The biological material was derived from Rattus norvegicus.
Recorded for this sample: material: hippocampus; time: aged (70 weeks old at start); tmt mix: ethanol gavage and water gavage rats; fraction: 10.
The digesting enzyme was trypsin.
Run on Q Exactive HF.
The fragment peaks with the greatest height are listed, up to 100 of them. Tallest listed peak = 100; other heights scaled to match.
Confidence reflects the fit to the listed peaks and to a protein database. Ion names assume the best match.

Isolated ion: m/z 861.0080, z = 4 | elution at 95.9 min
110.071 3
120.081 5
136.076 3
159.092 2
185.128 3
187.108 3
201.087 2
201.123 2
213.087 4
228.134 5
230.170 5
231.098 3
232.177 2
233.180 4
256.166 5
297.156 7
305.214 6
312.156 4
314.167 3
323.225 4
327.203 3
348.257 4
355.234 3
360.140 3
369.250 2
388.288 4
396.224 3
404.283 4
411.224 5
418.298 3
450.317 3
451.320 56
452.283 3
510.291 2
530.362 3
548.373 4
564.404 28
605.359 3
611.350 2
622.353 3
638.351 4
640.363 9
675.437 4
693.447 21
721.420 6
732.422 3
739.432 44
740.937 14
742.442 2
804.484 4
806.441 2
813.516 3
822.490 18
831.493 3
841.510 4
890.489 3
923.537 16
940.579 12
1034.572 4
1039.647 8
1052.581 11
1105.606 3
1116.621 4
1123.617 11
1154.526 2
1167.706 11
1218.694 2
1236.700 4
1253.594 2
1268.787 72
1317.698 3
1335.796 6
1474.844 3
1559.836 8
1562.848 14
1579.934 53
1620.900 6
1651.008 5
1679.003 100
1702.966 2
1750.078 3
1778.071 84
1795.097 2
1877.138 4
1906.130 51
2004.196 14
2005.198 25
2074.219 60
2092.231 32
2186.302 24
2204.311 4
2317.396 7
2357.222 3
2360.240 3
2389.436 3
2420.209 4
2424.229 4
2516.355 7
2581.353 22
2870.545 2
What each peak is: 120.08 (Imm-F), 185.13 (internal LA), 187.11 (internal VS), 201.09 (internal AE), 201.12 (internal TV), 213.09 (internal PD), 228.13 (internal VQ), 231.10 (internal ET), 305.21 (whole tag), 312.16 (internal PDV), 327.20 (internal VVQ), 360.14 (internal ETE), 411.22 (internal PDVV), 451.32 (y1), 452.28 (b1), 510.29 (internal PDVVV), 530.36 (internal PK(tmtpro)), 564.40 (y2), 622.35 (b3-H2O), 638.35 (internal PDVVVQ), 640.36 (b3), 675.44 (y3-H2O), 693.45 (y3), 721.42 (b4-H2O), 732.42 (b8-NH3++), 739.43 (b4), 740.94 (b8++), 742.44 (internal PK(tmtpro)PD), 804.48 (y4-H2O), 822.49 (y4), 831.49 (b10-NH3++), 841.51 (internal PK(tmtpro)PDV), 923.54 (y5), 940.58 (internal PK(tmtpro)PDVV), 1034.57 (y6-H2O), 1052.58 (y6), 1105.61 (y7-H2O), 1123.62 (y7), 1218.69 (y8-H2O), 1236.70 (y8), 1268.79 (b6), 1579.93 (b9), 1651.01 (a10), 1679.00 (b10), 1750.08 (a11), 1778.07 (b11), 1906.13 (b12), 2005.20 (b13), 2074.22 (b14-H2O), 2092.23 (b14), 2389.44 (b17)
ID: (tmtpro)-FSTVPK(tmtpro)PDVVVQVSILAETEEIK(tmtpro)
Posterior probability: 0.99
Theoretical neutral mass: 3440.0000 Da; Precursor error: +0.9 ppm; Backbone bonds with an ion: 19 of 22; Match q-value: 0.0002; From protein: Phosphorylase b kinase regulatory subunit alpha, skeletal muscle isoform (Phka1, Q64649); Measured neutral mass: 3440.003 Da; Residues the ladder does not order: S2-T3, P5-K6, P7-D8